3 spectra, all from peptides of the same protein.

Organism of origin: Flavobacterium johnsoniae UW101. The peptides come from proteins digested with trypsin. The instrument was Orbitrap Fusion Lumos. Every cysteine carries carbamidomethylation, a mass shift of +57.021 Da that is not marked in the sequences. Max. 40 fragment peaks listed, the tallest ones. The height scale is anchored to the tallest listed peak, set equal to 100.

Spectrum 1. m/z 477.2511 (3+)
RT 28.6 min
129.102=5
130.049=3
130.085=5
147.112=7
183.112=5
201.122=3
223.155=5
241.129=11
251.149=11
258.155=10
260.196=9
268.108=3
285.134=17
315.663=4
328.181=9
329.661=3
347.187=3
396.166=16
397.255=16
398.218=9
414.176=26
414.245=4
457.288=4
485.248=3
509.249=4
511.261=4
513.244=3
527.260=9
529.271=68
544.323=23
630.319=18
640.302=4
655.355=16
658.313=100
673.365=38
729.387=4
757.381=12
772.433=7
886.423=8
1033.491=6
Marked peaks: 147.112 y1; 260.196 y2; 397.255 y3; 544.323 y4; 673.365 y5; 772.433 y6; 258.155 b2; 414.245 b4; 529.271 b5; 658.313 b6; 329.661 b6²⁺; 757.381 b7; 886.423 b8; 1033.491 b9; 129.102 y1-H2O; 130.085 y1-NH3; 655.355 y5-H2O; 328.181 y5-H2O²⁺; 241.129 b2-NH3; 511.261 b5-H2O; 640.302 b6-H2O; 630.319 a6; 729.387 a7; 223.155 int. HL-CO; 251.149 int. HL; 285.134 int. FH; 396.166 int. EFH-H2O; 398.218 int. FHL; 414.176 int. EFH; 513.244 int. VEFH; 527.260 int. EFHL
Call: TRVGDEVEFHLK (99%)

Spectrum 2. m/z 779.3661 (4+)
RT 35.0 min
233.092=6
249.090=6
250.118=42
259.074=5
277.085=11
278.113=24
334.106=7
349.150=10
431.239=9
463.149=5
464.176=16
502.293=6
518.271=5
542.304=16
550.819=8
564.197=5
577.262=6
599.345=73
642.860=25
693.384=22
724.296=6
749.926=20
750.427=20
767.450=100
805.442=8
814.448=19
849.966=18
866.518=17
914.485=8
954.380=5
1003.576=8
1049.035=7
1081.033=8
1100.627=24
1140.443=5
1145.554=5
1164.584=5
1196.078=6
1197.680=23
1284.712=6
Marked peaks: 542.304 y5; 767.450 y7; 866.518 y8; 1003.576 y9; 502.293 y9²⁺; 1100.627 y10; 550.819 y10²⁺; 1197.680 y11; 599.345 y11²⁺; 1284.712 y12; 642.860 y12²⁺; 693.384 y13²⁺; 749.926 y14²⁺; 814.448 y15²⁺; 849.966 y16²⁺; 914.485 y17²⁺; 1081.033 y20²⁺; 1145.554 y21²⁺; 1196.078 y22²⁺; 278.113 b2; 349.150 b3; 464.176 b4; 577.262 b5; 724.296 b6; 954.380 b8; 1140.443 b10; 750.427 y7-NH3; 805.442 y15-H2O²⁺; 1049.035 y20-CH4SO²⁺; 250.118 a2; 249.090 int. M(ox)T; 259.074 int. EM(ox)-H2O; 277.085 int. EM(ox); 334.106 int. GEM(ox); 431.239 int. PPHV; 463.149 int. EGEM(ox)
Call: NYADIM(ox)TEGEM(ox)EAELTSPPHVPKPVGNR (99%)

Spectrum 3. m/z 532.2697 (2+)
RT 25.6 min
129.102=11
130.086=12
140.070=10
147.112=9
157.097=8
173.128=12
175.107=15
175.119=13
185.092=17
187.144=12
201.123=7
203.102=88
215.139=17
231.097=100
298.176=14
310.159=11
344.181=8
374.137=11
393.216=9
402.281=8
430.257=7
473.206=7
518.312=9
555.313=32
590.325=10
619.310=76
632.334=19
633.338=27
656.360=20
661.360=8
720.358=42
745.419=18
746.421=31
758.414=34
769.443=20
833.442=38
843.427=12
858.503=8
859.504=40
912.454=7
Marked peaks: 147.112 y1; 393.216 y3; 619.310 y5; 310.159 y5²⁺; 720.358 y6; 833.442 y7; 231.097 b2; 344.181 b3; 129.102 y1-H2O; 130.086 y1-NH3; 555.313 y5-CH4SO; 656.360 y6-CH4SO; 769.443 y7-CH4SO; 203.102 a2; 187.144 int. IT-CO; 215.139 int. IT; 374.137 int. PEM(ox); 473.206 int. PEM(ox)V
Call: TEITPEM(ox)VK (99%)
Likely co-fragmented peptide: TTLIDDKVR (2+, m/z 530.80): 175.119 y1; 402.281 y3; 632.334 y5; 745.419 y6; 858.503 y7

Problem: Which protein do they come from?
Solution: Copper-containing nitrite reductase (Fjoh_2418, A5FH74).

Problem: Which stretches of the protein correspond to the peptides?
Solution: NYADIMTEGEMEAELTSPPHVPKPVGNR (32-59), TRVGDEVEFHLK (99-110), TEITPEMVK (468-476).

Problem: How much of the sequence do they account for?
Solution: Residues covered: 49; residues in the protein: 479; coverage: 10%.